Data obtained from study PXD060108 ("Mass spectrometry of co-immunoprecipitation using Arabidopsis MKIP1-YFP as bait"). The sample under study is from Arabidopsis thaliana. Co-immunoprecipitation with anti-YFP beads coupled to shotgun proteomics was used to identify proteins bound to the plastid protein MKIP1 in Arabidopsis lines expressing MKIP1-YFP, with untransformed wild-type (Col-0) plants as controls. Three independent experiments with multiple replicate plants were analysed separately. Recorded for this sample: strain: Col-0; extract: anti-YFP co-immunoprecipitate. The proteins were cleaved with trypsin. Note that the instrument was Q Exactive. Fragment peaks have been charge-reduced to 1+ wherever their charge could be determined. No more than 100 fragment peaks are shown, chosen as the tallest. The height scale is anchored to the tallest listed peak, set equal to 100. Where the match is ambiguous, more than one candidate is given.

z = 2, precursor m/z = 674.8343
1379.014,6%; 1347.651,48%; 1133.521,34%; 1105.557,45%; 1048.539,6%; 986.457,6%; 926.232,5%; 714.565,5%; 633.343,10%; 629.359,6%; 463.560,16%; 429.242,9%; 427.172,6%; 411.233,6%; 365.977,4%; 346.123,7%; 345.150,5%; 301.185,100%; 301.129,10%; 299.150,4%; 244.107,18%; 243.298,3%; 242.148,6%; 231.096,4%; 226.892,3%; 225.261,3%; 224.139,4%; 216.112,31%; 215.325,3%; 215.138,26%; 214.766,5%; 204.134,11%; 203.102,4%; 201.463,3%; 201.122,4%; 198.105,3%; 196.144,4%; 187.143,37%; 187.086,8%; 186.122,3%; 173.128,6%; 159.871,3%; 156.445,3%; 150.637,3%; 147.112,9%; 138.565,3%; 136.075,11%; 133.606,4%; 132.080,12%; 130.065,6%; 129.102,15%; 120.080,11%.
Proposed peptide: GWGGNTFTVQPGK (confidence 99%)
PTMs: none; Elemental formula: C61H89N17O18; Monoisotopic mass: 1347.6571 Da; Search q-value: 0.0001; Precursor neutral mass: 1347.654 Da; Order taken from the database: G1-W2, G4-F7, T8-V9
Assigned peaks:
* 147.112 = y1+
* 204.134 = y2+
* 301.185 = y3+
* 429.242 = y4+
* 629.359 = y6+
* 1048.539 = y10+
* 1105.557 = y11+
* 244.107 = b2+
* 301.129 = b3+
* 129.102 = y1-H2O+
* 186.122 = y2-H2O+
* 411.233 = y4-H2O+
* 216.112 = a2+
* 173.128 = internal-TV-CO
* 201.122 = internal-TV
* 120.080 = imm(F)